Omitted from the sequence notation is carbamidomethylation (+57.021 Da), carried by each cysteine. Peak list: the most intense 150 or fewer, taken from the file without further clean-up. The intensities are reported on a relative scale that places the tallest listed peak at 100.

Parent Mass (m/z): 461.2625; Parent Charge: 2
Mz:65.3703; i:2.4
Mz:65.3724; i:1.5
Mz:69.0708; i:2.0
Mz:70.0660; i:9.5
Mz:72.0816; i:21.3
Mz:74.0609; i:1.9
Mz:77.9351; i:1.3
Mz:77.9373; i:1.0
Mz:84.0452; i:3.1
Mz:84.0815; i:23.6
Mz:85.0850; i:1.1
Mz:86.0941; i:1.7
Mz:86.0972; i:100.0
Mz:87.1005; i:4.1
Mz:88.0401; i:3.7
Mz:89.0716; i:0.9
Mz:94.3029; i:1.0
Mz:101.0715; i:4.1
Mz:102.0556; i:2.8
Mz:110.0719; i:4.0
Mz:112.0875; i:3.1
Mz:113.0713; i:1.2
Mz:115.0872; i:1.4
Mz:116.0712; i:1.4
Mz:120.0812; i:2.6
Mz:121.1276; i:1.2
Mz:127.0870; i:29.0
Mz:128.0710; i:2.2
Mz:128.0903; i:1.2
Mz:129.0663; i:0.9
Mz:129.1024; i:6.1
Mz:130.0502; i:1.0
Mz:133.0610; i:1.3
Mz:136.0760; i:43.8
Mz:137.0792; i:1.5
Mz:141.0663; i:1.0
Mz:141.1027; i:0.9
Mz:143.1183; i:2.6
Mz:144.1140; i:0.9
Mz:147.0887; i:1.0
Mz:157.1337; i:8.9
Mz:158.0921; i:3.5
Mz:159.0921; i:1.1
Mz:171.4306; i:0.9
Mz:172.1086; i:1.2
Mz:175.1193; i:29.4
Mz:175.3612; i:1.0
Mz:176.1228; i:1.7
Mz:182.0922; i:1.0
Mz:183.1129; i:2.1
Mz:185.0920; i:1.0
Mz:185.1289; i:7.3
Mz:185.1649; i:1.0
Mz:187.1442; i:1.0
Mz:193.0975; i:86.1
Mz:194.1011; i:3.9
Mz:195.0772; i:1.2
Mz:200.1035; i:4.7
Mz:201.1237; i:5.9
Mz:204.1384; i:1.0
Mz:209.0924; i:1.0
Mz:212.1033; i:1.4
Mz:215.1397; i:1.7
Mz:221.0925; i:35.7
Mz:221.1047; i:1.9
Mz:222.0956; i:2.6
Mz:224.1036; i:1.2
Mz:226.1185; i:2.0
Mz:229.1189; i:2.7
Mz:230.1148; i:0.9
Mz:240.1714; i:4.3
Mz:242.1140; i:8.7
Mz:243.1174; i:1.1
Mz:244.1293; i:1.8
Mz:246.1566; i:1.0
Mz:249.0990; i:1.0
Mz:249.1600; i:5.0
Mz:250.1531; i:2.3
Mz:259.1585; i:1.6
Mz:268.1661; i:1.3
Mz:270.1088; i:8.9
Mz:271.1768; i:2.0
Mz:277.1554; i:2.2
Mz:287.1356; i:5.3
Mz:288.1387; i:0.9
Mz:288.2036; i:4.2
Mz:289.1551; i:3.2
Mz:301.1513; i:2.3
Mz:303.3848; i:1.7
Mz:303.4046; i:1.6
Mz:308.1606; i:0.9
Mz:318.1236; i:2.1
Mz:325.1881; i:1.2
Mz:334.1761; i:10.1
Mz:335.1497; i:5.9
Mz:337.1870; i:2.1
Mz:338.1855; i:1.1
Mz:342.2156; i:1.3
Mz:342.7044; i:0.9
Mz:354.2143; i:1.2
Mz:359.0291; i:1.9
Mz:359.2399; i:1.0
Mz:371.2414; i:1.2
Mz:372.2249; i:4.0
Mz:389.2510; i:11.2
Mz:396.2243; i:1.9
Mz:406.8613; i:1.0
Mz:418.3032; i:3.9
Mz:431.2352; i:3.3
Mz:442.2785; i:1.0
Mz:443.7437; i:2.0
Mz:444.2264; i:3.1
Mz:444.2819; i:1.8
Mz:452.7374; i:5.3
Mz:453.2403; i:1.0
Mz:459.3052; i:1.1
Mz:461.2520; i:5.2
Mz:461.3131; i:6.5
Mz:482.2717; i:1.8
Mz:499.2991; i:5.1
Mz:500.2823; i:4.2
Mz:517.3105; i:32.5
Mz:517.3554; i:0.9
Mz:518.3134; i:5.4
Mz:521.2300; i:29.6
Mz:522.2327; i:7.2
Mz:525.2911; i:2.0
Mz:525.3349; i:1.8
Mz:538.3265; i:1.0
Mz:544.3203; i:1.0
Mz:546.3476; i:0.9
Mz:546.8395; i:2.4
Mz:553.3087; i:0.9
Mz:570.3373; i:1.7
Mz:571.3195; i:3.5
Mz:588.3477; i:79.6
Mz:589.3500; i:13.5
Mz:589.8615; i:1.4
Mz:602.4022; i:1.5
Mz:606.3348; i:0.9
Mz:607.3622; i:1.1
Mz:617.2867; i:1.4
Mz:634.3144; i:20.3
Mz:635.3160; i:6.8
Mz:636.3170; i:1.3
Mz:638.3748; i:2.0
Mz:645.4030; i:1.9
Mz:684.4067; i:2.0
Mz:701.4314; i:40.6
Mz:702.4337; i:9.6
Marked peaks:
| m/z | ion |
|---|---|
| 175.1193 | y(1) +R |
| 288.2036 | y(2) +L |
| 389.2510 | y(3) +T |
| 517.3105 | y(4) +Q |
| 259.1585 | y(4)^2 |
| 588.3477 | y(5) +A |
| 701.4314 | y(6) +L |
| 221.0925 | b(2) +GY |
| 334.1761 | b(3) +L |
| 634.3144 | b(6) +AQT |
| 158.0921 | y(1)-NH3 |
| 271.1768 | y(2)-NH3 |
| 371.2414 | y(3)-H2O |
| 372.2249 | y(3)-NH3 |
| 499.2991 | y(4)-H2O |
| 500.2823 | y(4)-NH3 |
| 250.1531 | y(4)-H2O^2 |
| 570.3373 | y(5)-H2O |
| 571.3195 | y(5)-NH3 |
| 684.4067 | y(6)-NH3 |
| 342.2156 | y(6)-H2O^2 |
| 342.7044 | y(6)-NH3^2 |
| 193.0975 | a(2) |
| 157.1337 | LA-CO internal |
| 172.1086 | AQ-CO internal |
| 185.1289 | LA internal |
| 187.1442 | TL-CO internal |
| 200.1035 | AQ internal |
| 212.1033 | QT-H2O internal |
| 215.1397 | TL internal |
| 230.1148 | QT internal |
| 249.1600 | YL-CO internal |
| 277.1554 | YL internal |
| 301.1513 | AQT internal |
| 74.0609 | imm. T |
| 84.0452 | imm. Q-NH3 |
| 86.0972 | imm. L/I |
| 101.0715 | imm. Q |
| 112.0875 | imm. R-NH3 |
| 136.0760 | imm. Y |
| 87.1005 | imm. L/I M+1 |
| 137.0792 | imm. Y M+1 |
| 176.1228 | y(1) M+1 |
| 194.1011 | a(2) M+1 |
| 222.0956 | b(2) M+1 |
| 518.3134 | y(4) M+1 |
| 589.3500 | y(5) M+1 |
| 635.3160 | b(6) M+1 |
| 636.3170 | b(6) M+2 |
| 702.4337 | y(6) M+1 |
Possible identities:
* GYLAQTLR [secure]
Modified residues: none
Chemical formula: C41H68N12O12
Calculated mass: 920.5080 Da
Precursor error: +2.7 ppm
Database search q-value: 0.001
Order taken from the database: G1-Y2

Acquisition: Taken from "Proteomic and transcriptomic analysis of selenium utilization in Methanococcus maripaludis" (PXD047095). Sample origin: Methanococcus maripaludis. The study asks which genes and proteins of the methanogenic archaeon Methanococcus maripaludis respond to selenium supply. Five replicate cultures grown with selenite (culture 0) were serially passaged eight times in selenium-free medium (cultures 1 to 8), and the proteome and transcriptome of selenium-adequate and selenium-depleted cells were compared. Selenium sources and putative transporter mutants were further tested with a reporter strain. Conditions of this sample: strain: JJ (DSM 2067); genome: CP026606; material: cells; medium: McSe medium. Proteolysis was carried out with trypsin. Fragmentation was carried out by HCD, with Q Exactive as the instrument.